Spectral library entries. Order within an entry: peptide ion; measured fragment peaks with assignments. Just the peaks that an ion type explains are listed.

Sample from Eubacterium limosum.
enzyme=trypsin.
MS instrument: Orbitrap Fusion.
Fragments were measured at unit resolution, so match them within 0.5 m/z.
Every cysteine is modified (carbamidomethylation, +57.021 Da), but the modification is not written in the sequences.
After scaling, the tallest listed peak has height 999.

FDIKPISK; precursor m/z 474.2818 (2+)
(217.18 153) y2-NH3;
(235.15 120) a2;
(263.14 220) b2;
(343.35 999) y6 2+;
(400.95 282) y7 2+;
(444.28 565) y4;
(445.28 117) y4 isotope;
(465.08 623) precursor-H2O 2+;
(572.48 398) y5;
(685.53 359) y6;
(714.35 140) b6;
(801.56 128) b7
Certainty: 0.99